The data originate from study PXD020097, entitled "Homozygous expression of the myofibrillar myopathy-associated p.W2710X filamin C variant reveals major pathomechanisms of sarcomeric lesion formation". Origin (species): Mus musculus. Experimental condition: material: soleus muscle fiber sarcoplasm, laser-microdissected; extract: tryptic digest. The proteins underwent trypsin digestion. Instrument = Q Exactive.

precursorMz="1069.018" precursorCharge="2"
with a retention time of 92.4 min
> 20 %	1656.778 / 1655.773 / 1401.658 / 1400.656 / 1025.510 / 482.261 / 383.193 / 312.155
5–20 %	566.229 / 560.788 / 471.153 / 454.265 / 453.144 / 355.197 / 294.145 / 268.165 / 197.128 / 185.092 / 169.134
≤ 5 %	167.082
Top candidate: DPVAVPSAPYDITC(cam)LESFR
Estimated confidence: 90%
Runners-up: none in contention
PTMs: carbamidomethylation on C14 | Calculated monoisotopic mass: 2136.0198 Da | Share of listed intensity explained: 92% | From protein: Myomesin-1 (Myom1, Q62234) | Residues: 911-929 | Stretches of unproven order: D1-V3, P6-A8, P9-D11, I12-R19
Matched peaks: 169.134: internal PV-CO | 185.092: a2 | 197.128: internal PV | 268.165: internal PVA | 294.145: b3-H2O | 312.155: b3 | 355.197: a4 | 383.193: b4 | 454.265: a5 | 482.261: b5 | 1025.510: y8 | 1400.656: y11 | 1401.658: y11 13C | 1655.773: y14 | 1656.778: y14 13C